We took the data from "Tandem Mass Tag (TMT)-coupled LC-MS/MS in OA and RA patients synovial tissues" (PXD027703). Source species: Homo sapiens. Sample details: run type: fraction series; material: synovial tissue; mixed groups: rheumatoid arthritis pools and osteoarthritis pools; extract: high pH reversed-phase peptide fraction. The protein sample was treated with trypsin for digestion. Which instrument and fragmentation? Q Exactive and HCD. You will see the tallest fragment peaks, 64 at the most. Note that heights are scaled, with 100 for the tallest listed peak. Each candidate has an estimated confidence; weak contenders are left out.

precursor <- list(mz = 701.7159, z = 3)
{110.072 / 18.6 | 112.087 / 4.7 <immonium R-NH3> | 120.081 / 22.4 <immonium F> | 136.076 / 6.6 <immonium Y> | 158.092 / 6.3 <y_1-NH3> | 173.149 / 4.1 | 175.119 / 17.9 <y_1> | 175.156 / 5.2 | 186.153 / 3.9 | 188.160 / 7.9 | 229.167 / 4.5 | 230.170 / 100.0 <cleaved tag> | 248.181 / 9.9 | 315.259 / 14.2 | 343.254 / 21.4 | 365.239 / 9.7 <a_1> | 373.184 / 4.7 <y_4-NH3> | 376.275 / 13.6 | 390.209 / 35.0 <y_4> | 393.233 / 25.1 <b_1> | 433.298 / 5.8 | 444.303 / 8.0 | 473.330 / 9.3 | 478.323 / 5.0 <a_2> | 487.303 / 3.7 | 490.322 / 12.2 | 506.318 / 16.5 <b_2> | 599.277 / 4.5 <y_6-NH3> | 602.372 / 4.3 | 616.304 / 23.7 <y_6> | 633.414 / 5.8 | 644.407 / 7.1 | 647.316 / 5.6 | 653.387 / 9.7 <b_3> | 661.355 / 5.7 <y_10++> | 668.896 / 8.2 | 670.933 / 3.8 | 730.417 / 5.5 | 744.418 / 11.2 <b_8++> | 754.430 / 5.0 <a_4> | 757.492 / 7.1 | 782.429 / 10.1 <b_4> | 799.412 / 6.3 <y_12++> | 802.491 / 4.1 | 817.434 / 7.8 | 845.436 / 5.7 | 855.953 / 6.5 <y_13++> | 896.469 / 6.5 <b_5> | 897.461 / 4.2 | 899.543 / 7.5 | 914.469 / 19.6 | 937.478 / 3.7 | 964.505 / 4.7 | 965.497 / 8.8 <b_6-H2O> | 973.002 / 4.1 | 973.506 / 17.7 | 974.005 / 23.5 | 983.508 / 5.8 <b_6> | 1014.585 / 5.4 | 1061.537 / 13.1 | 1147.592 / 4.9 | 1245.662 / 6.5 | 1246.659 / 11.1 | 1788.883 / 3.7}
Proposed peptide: (tmt)-YIFENSFK(tmt)PEAGSR
How sure: very strong
PTMs: a TMT 6/10/11-plex tag on the N-terminus and a TMT 6/10/11-plex tag on K8
Elemental formula: C91[13C]8H149N21[15N]2O27
Calculated monoisotopic mass: 2102.1202 Da
Precursor mass error: +2.7 ppm
Backbone bonds with an ion: 9 of 13
Protein match: Collagen alpha-1(XIV) chain (COL14A1, Q05707)
Order taken from the database: F7-K8, P9-E10, A11-S13